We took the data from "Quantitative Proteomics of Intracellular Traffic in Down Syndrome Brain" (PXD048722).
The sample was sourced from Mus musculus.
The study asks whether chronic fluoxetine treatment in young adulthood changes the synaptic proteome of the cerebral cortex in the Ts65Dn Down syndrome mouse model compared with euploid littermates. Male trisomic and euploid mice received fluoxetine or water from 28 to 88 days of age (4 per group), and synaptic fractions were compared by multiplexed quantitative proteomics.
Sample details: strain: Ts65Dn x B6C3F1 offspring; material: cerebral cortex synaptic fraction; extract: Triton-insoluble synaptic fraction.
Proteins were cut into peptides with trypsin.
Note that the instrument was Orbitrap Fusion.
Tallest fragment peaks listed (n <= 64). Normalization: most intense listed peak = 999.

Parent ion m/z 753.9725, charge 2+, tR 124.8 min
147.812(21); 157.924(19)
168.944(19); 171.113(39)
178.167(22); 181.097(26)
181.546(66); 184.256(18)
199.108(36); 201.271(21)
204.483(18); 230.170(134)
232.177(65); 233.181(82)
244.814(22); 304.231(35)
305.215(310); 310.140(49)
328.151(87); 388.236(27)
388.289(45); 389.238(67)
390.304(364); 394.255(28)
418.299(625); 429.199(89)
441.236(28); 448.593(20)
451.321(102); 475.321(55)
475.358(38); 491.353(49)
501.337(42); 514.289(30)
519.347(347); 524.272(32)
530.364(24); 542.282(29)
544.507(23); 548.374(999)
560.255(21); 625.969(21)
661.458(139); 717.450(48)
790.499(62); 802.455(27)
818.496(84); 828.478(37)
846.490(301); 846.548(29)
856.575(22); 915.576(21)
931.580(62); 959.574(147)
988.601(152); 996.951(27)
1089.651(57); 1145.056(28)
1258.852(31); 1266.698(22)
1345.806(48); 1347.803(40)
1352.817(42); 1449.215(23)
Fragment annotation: 451.321 (y1 +K(+304.21)); 548.374 (y2 +P); 661.458 (y3 +L); 790.499 (y4 +E); 988.601 (y6 +PT); 1089.651 (y7 +T); 418.299 (b1 +(+304.21)-I); 519.347 (b2 +T); 717.450 (b4 +PT); 846.490 (b5 +E); 959.574 (b6 +L); 530.364 (y2-H2O); 501.337 (b2-H2O); 828.478 (b5-H2O); 390.304 (a1); 491.353 (a2); 818.496 (a5); 931.580 (a6); 171.113 (int. TP-CO); 181.097 (int. TP-H2O); 199.108 (int. TP); 310.140 (int. PTE-H2O); 328.151 (int. PTE); 429.199 (int. TPTE); 441.236 (int. PTEL); 305.215 (whole tag)
Call: (+304.21)-ITPTELPK(+304.21) 0.99
Elemental formula: C57[13C]14H121N11[15N]4O19; Cleavages seen: 6 of 7; From protein: Intersectin-1 (Itsn1, Q9Z0R4); Position in protein: 1136-1143; Measured neutral mass: 1505.930 Da; Order not fixed by the main ion series: P3-T4